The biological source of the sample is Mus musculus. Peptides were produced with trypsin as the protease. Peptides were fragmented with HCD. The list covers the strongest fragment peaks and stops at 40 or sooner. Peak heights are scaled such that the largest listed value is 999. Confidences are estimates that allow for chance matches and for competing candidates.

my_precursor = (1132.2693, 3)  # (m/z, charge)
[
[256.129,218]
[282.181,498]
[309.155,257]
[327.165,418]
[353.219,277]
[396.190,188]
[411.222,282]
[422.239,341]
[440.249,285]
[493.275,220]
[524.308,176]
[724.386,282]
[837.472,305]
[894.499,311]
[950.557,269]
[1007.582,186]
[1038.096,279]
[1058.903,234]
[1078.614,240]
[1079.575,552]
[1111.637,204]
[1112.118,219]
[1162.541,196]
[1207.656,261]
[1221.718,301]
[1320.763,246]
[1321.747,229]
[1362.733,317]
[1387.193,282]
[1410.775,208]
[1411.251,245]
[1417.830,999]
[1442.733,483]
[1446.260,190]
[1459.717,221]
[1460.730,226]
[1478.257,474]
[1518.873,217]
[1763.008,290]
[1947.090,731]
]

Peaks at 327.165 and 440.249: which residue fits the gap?
Peak-to-peak difference 113.084; matches leucine or isoleucine (L/I), residue mass 113.084.

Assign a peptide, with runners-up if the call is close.
SAPALAC(+57.02)GNAM(+15.99)IFKPSPFTPVSALLLAEIYTK
Certainty: 0.99

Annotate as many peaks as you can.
{"1417.830": "y13", "1947.090": "y18", "1079.575": "y30 3+", "282.181": "internal-PAL", "1442.733": "y26 2+", "1478.257": "y27 2+", "327.165": "b4", "422.239": "b5-H2O", "1362.733": "y25 2+", "837.472": "y7", "1221.718": "y11", "1763.008": "y16", "440.249": "b5", "724.386": "y6", "411.222": "y3", "1038.096": "y19 2+", "353.219": "internal-APAL", "950.557": "y8", "309.155": "b4-H2O", "1320.763": "y12", "493.275": "b6-H2O", "256.129": "b3", "1518.873": "y14", "1111.637": "y20 2+", "524.308": "y4"}
Likely interfering peptide: TFFILHDINSDGVLDEQELEALFTKELEK/3 at m/z 1131.91, with b3 396.190, y8 1007.582, y9 1078.614, y10 1207.656, b13 1459.717